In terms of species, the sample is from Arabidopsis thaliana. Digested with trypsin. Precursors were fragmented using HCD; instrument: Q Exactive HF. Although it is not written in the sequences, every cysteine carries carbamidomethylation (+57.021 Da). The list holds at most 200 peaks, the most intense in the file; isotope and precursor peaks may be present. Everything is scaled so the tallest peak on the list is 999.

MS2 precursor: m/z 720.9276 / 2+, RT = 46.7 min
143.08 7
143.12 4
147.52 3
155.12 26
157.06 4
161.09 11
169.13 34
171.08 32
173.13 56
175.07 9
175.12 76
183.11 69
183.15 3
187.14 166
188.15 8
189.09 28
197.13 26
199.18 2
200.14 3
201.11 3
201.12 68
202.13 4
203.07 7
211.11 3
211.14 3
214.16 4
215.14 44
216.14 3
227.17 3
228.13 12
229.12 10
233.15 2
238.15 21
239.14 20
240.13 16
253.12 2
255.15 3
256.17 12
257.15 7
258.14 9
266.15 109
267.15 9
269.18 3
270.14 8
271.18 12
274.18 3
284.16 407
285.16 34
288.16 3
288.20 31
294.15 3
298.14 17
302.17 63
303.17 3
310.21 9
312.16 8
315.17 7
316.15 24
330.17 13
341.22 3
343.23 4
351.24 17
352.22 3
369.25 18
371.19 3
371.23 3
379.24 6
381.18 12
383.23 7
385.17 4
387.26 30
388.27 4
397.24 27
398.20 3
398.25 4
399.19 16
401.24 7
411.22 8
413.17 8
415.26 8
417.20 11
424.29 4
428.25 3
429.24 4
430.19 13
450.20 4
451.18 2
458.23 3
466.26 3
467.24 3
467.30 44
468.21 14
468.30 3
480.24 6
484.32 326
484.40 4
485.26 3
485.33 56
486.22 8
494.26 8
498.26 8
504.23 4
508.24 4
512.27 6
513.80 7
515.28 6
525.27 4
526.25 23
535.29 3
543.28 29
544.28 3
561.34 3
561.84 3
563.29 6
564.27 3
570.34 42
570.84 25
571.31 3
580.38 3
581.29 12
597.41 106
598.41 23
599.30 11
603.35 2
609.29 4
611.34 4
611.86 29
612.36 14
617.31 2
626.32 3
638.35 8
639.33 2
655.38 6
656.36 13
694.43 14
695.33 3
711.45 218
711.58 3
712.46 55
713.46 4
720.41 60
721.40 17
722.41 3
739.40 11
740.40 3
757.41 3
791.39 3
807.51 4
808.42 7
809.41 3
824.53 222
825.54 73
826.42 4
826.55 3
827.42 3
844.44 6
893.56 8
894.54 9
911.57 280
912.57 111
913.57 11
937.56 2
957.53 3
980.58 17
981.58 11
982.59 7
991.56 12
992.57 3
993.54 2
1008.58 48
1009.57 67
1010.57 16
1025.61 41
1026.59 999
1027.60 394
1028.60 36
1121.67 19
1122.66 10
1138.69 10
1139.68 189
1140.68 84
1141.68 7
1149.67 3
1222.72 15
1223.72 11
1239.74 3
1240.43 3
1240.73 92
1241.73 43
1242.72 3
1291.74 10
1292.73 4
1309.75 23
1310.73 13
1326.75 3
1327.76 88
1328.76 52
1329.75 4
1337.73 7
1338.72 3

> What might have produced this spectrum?
ISTLN[Deamidated]SLNLPVLR 0.99

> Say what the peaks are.
161.09 ST-CO internal, 169.13 PV-CO internal, 171.08 ST-H2O internal, 173.13 a2, 175.07 N[Deamidated]S-CO internal, 175.12 y1, 183.11 b2-H2O, 183.15 LP-CO internal, 187.14 TL-CO internal, 188.15 TL-CO internal M+1, 189.09 ST internal, 197.13 PV internal, 200.14 LN-CO internal, 201.12 b2, 202.13 b2 M+1, 203.07 N[Deamidated]S internal, 211.14 LP internal, 215.14 TL internal, 216.14 TL internal M+1, 228.13 LN internal, 229.12 LN[Deamidated] internal, 271.18 y2-NH3, 274.18 a3, 284.16 b3-H2O, 285.16 b3-H2O M+1, 288.20 y2, 298.14 LN[Deamidated]S-H2O internal, 302.17 b3, 303.17 b3 M+1, 310.21 LPV internal, 312.16 TLN[Deamidated]-H2O internal, 315.17 SLN internal, 316.15 LN[Deamidated]S internal, 330.17 TLN[Deamidated] internal, 341.22 LNL internal, 397.24 b4-H2O, 398.25 b4-H2O M+1, 415.26 b4, 417.20 STLN[Deamidated] internal, 428.25 SLNL internal, 429.24 LN[Deamidated]SL internal, 430.19 N[Deamidated]SLN internal, 467.30 y4-NH3, 484.32 y4, 485.33 y4 M+1, 512.27 b5-H2O, 513.80 y9²⁺, 561.34 y10-H2O²⁺, 561.84 y10-H2O²⁺ M+1, 570.34 y10²⁺, 570.84 y10²⁺ M+1, 580.38 y5-NH3, 597.41 y5, 598.41 y5 M+1, 599.30 b6-H2O, 611.86 y11-H2O²⁺, 612.36 y11-H2O²⁺ M+1, 617.31 b6, 655.38 y12-H2O²⁺, 694.43 y6-NH3, 711.45 y6, 712.46 y6 M+1, 713.46 y6 M+2, 807.51 y7-NH3, 824.53 y7, 825.54 y7 M+1, 844.44 b8, 893.56 y8-H2O, 894.54 y8-NH3, 911.57 y8, 912.57 y8 M+1, 913.57 y8 M+2, 957.53 b9, 1008.58 y9-H2O, 1009.57 y9-NH3, 1010.57 y9-NH3 M+1, 1026.59 y9, 1027.60 y9 M+1, 1028.60 y9 M+2, 1121.67 y10-H2O, 1122.66 y10-NH3, 1139.68 y10, 1140.68 y10 M+1, 1141.68 y10 M+2, 1222.72 y11-H2O, 1223.72 y11-H2O M+1, 1240.73 y11, 1241.73 y11 M+1, 1242.72 y11 M+2, 1309.75 y12-H2O, 1310.73 y12-NH3, 1327.76 y12, 1328.76 y12 M+1, 1329.75 y12 M+2

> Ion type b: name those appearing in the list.
b2, b3, b4, b6, b8 and b9.